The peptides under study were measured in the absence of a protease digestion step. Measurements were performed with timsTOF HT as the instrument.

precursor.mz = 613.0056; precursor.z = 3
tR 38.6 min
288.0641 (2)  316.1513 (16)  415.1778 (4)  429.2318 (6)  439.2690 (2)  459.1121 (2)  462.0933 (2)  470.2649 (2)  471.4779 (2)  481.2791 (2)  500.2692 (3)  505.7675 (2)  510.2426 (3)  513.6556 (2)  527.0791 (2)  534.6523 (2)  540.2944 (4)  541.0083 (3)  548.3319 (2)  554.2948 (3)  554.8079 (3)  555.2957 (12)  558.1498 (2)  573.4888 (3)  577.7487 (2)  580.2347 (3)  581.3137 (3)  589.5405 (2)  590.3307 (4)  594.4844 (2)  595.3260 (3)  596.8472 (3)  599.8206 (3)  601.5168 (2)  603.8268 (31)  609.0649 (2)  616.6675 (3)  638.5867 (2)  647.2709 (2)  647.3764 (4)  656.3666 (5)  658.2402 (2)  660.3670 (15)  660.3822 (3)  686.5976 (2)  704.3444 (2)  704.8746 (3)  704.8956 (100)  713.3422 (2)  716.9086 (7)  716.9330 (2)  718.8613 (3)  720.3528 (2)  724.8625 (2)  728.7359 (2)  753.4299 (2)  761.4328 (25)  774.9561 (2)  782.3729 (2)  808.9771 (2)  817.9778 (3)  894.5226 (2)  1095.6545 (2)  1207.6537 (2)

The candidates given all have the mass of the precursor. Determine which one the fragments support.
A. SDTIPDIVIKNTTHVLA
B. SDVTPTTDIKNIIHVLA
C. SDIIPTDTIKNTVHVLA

C.

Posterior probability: 0.99
Peak assignments:
316.1513  b3+
429.2318  b4+
439.2690  y4+
548.3319  y10++
596.8472  y11-H2O++
599.8206  b11++
656.3666  y12++
704.8956  y13++
753.4299  y7+
761.4328  y14++
808.9771  y15-H2O++
817.9778  y15++
1095.6545  y10+